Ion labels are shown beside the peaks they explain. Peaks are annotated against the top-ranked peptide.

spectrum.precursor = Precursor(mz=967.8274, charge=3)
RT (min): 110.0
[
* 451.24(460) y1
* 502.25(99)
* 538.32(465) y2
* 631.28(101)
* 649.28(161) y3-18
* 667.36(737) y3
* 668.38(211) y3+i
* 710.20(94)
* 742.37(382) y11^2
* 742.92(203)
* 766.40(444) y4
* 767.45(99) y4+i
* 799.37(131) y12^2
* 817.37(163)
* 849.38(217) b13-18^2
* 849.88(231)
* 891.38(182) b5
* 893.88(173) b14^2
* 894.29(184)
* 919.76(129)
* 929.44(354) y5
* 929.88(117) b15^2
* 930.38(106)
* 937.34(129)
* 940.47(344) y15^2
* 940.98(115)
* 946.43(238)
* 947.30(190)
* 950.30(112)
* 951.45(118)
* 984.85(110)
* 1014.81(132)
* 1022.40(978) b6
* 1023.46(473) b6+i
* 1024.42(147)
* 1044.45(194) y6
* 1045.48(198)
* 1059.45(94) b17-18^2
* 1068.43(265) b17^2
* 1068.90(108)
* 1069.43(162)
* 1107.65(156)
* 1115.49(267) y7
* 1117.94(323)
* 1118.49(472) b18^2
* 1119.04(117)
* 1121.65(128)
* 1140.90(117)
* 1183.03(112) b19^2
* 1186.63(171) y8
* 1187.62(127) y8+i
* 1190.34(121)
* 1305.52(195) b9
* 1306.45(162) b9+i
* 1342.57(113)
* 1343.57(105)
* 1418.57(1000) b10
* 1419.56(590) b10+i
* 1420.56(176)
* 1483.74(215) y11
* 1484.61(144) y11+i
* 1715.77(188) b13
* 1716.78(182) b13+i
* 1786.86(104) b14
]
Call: [TMTpro]-VENDEMPADLPSLAADYVESK[TMTpro] (prob. 0.99)
Molecular formula: C114[13C]14H203N25[15N]4O44S; Error: -0.2 ppm; Matched intensity: 70%; Backbone bonds with an ion: 12 of 20; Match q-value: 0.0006; Observed mass: 2900.460 Da; Specificity: one end was not made by the enzyme

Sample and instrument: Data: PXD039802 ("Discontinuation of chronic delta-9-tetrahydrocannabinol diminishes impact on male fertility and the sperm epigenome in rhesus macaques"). Sample: Macaca mulatta. The sample: run type: fraction series; material: seminal fluid; mixed conditions: pre-THC, moderate THC, heavy THC and post-discontinuation samples plus pooled reference. Proteolysis was carried out with trypsin. For these measurements the instrument was Orbitrap Fusion. MS2 resolution: low (0.5 m/z tolerance).